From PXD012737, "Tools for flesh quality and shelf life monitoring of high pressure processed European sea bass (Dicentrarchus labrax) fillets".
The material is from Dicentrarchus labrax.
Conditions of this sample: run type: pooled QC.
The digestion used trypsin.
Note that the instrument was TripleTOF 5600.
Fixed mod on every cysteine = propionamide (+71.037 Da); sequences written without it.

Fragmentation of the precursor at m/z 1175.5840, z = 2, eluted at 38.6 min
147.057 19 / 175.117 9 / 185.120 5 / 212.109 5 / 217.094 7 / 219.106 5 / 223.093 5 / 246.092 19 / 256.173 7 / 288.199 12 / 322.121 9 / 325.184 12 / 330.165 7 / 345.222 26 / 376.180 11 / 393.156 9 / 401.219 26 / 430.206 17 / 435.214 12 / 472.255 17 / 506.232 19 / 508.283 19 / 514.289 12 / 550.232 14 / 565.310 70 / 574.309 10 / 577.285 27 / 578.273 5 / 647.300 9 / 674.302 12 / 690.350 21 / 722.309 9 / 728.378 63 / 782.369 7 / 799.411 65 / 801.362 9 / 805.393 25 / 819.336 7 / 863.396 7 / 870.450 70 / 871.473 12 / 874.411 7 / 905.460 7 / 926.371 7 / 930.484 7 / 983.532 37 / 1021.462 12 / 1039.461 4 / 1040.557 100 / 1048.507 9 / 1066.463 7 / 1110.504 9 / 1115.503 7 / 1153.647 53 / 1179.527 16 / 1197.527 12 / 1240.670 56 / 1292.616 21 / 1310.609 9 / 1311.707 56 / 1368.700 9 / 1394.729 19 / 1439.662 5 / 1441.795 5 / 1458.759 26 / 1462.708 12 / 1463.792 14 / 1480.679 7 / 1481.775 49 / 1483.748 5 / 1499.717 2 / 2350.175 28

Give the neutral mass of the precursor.
Taking the proton mass 1.00728 off the m/z and then multiplying by 2 gives 2349.153 Da.

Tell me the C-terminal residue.
Arginine (R)

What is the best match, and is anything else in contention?
LAACFLDSM[+15.9949]ASLGLAAYGYGIR - near certain, 99%

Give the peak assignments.
175.117 y1 | 288.199 y2 | 345.222 y3 | 508.283 y4 | 565.310 y5 | 728.378 y6 | 799.411 y7 | 870.450 y8 | 983.532 y9 | 1040.557 y10 | 1153.647 y11 | 1240.670 y12 | 1311.707 y13 | 1458.759 y14 | 430.206 b4 | 577.285 b5 | 805.393 b7 | 1039.461 b9 | 1110.504 b10 | 1197.527 b11 | 1310.609 b12 | 782.369 y7-NH3 | 1481.775 y15-CH4SO | 874.411 b8-H2O | 1021.462 b9-H2O | 1179.527 b11-H2O | 1292.616 b12-H2O | 1462.708 b14-H2O | 246.092 internal AC | 322.121 internal CF | 550.232 internal CFLD

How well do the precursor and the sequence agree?
The theoretical m/z is 1175.5821, which gives an error of +1.6 ppm.

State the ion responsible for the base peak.
m/z 1040.557 is due to y10, that is, the last 10 residues (GLAAYGYGIR), charge 1+.